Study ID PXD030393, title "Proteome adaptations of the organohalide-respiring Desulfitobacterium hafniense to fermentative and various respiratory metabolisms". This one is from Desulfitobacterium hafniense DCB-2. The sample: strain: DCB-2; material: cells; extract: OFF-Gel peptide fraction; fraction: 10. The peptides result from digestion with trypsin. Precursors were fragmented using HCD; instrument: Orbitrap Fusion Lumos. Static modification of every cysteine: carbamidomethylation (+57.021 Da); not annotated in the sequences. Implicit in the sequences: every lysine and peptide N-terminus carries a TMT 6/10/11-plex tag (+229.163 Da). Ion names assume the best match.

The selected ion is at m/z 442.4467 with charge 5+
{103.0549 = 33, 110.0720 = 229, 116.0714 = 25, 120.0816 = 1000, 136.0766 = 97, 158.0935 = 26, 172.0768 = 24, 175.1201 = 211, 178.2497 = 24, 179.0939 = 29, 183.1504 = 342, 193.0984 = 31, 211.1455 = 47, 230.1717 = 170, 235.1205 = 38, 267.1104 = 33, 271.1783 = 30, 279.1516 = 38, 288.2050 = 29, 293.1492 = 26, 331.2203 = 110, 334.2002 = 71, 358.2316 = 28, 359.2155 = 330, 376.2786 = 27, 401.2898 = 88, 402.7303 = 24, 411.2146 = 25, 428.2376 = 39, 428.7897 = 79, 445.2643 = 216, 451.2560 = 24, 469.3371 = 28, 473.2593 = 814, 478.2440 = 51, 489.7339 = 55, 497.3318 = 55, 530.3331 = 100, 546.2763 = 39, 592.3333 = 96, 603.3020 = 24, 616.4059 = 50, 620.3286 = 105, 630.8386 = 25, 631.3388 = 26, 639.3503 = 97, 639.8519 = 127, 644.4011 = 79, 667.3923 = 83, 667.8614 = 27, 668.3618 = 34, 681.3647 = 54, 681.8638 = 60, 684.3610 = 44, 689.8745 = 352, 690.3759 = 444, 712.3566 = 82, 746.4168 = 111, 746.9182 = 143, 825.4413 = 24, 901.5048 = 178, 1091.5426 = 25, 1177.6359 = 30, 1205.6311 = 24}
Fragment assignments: 175.1201: y1, 288.2050: y2, 401.2898: y3, 530.3331: y4, 667.3923: y5, 334.2002: y5^2, 402.7303: y6^2, 901.5048: y7, 451.2560: y7^2, 639.3503: y10^2, 689.8745: y11^2, 746.4168: y12^2, 359.2155: b1, 473.2593: b2, 620.3286: b3, 158.0935: y1-NH3, 271.1783: y2-NH3, 630.8386: y10-NH3^2, 681.3647: y11-NH3^2, 331.2203: a1, 445.2643: a2, 592.3333: a3, 183.1504: internal PI-CO, 211.1455: internal PI, 235.1205: internal PH, 267.1104: internal HE, 478.2440: internal TGYR, 110.0720: immonium H, 120.0816: immonium F, 136.0766: immonium Y, 230.1717: intact tag, 631.3388: y10-NH3^2 M+1, 639.8519: y10^2 M+1, 681.8638: y11-NH3^2 M+1, 690.3759: y11^2 M+1, 746.9182: y12^2 M+1
Likeliest peptide: ENFPITGYRPHHELIR, probability 99%
Chemical formula: C98[13C]4H155N28[15N]O26
Precursor error: +7.6 ppm
Backbone bonds with an ion: 13 of 15
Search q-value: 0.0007
Taxon: Desulfitobacterium hafniense